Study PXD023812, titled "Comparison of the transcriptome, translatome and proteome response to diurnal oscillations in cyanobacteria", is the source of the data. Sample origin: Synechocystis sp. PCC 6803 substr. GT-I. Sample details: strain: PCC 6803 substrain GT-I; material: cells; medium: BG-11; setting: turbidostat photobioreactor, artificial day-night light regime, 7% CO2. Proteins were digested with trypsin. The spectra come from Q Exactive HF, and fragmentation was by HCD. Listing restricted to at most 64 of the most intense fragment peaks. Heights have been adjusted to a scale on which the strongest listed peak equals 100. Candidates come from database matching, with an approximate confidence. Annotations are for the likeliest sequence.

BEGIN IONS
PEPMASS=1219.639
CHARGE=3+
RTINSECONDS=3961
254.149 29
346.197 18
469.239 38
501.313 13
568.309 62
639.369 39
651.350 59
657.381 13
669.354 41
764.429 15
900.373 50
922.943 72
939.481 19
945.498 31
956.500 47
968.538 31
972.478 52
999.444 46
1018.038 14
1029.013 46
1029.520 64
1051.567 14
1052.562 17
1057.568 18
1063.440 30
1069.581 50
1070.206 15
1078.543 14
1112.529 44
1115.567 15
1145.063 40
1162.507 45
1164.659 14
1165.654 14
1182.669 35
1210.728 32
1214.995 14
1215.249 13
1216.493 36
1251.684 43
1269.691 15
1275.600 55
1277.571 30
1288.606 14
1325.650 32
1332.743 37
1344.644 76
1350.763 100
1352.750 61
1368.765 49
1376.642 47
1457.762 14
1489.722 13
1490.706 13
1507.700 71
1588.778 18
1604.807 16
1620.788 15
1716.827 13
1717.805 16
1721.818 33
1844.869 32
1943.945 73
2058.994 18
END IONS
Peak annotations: internal-VPG (254.149); y3 (346.197); internal-PGVSQ (469.239); internal-PGVSQV (568.309); b6-H2O (639.369); b6 (657.381); b9-NH3 (939.481); b9 (956.500); b10-H2O (1051.567); b10-NH3 (1052.562); b10 (1069.581); y9 (1115.567); y21++ (1145.063); b11-H2O (1164.659); b11-NH3 (1165.654); b11 (1182.669); b12-H2O (1251.684); b12 (1269.691); y12 (1344.644); b13-H2O (1350.763); b13 (1368.765); y13 (1507.700); y14 (1620.788); y15 (1721.818)
ID: LLETTVGNQLLSVPGVSQVTLYGGDERQEQVLVD - 0.90
Modified residues: none
Protein match: Cation or drug efflux system protein (slr0794, Q55935)
Position in protein: 165-198
Taxon: Synechocystis sp.
Residues the ladder does not order: L1-V6, G7-Q9, P14-V19, G23-D25, E26-V31, L32-D34